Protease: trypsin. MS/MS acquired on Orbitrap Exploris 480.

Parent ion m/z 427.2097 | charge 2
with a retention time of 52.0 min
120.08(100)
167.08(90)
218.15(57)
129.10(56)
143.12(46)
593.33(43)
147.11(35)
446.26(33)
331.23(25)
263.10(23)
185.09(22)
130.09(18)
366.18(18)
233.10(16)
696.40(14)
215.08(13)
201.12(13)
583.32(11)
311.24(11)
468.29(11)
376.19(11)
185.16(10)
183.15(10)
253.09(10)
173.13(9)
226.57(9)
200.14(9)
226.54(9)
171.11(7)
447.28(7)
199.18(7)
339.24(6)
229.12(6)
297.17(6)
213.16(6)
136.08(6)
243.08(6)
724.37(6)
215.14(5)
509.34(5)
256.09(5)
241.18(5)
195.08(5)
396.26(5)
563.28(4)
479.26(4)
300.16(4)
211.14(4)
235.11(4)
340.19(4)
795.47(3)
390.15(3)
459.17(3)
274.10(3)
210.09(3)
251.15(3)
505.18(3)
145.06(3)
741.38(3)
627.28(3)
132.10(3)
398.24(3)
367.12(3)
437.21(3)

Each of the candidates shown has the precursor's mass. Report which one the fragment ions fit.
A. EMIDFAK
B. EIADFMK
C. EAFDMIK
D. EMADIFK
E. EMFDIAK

Candidate E: EMFDIAK. For the b and y ions, the match counts are 5 for A, 2 for B, 2 for C, 4 for D and 7 for E.

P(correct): 99%
Interpreted peaks:
- 120.08: imm. F
- 218.15: y2+
- 129.10: y1-H2O+
- 593.33: y5+
- 147.11: y1+
- 446.26: y4+
- 331.23: y3+
- 263.10: int FD
- 130.09: y1-NH3+
- 233.10: a2+
- 201.12: y2-NH3+
- 376.19: int FDI
- 200.14: y2-H2O+
- 229.12: int DI
- 297.17: y5++
- 243.08: b2-H2O+
- 724.37: y6+
- 300.16: int DIA
- 235.11: int FD-CO
- 390.15: b3-H2O+
- 505.18: b4-H2O+